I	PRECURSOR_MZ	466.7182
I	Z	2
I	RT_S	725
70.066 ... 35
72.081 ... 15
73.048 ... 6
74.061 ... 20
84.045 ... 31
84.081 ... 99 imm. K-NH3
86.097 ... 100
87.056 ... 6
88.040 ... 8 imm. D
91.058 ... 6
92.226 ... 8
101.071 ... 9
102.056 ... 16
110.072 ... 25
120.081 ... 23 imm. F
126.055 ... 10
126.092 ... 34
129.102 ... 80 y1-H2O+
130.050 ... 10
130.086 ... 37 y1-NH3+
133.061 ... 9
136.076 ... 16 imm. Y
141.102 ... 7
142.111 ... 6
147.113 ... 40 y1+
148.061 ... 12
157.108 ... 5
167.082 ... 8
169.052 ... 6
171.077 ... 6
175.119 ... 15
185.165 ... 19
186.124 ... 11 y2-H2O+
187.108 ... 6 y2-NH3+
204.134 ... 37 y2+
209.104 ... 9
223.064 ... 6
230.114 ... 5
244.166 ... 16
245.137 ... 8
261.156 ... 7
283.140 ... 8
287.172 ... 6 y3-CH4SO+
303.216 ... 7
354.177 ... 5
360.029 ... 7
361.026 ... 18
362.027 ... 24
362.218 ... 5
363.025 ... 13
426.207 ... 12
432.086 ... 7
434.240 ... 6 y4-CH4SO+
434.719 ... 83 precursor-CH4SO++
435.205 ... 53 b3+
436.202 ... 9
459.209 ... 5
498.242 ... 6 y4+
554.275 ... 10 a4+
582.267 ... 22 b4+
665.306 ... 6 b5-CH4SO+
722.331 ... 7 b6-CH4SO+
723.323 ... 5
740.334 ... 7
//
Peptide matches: {"RYDFM(+15.99)GK": "98%"}
Chemical formula: C41H61N11O12S; Calculated monoisotopic mass: 931.4222 Da; Precursor error: -0.4 ppm; Intensity explained: 48%; Bond coverage: 4 of 6; Source protein: Hemolectin (Hml, Q9U5D0)

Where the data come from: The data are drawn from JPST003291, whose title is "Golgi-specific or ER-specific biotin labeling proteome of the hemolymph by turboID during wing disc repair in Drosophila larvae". Organism(s): Drosophila melanogaster. Experimental condition: material: larval hemolymph; genotype: fat body Mgat2-V5-TurboID (Golgi-targeted); treatment: wing disc ablation. Proteins were subjected to digestion with trypsin. Spectra were acquired by HCD fragmentation; the instrument was Q Exactive.